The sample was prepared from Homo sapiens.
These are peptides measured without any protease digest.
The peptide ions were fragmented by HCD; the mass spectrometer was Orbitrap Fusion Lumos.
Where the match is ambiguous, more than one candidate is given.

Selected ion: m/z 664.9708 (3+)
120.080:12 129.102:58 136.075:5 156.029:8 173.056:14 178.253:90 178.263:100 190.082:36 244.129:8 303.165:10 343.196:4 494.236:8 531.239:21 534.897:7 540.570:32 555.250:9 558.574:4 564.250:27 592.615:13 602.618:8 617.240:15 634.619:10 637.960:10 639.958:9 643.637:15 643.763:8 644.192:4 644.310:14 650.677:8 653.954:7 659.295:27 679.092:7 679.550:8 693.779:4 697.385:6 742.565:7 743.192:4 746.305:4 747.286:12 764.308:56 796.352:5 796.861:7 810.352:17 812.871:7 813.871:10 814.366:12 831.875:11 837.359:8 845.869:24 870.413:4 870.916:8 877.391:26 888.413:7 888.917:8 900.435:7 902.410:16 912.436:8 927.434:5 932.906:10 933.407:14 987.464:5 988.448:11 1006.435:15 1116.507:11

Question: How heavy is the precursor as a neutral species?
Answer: 1991.891 Da, which is the difference m/z − 1.00728 multiplied by 3.

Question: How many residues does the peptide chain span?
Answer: 17 residues in total.

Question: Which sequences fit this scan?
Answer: {"KDDEEFIESNKM(ox)HAING": "99%"}

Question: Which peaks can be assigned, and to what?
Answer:
120.080	imm F
173.056	y2-NH3
190.082	y2
244.129	b2
303.165	y3
494.236	y9^2
617.240	b5
643.637	p-CH4SO^3
659.295	p-NH3^3
747.286	b6-NH3
764.308	b6
810.352	b13^2
837.359	b14-NH3^2
845.869	b14^2
877.391	b7
900.435	y8
902.410	b15^2
932.906	y16^2
933.407	y16^2 isotope
987.464	y9
1006.435	b8
1116.507	y10

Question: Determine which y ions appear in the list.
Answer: y2, y3, y8, y9, y10 and y16.

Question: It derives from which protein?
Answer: Ceruloplasmin (CP, P00450), residues 947 to 963.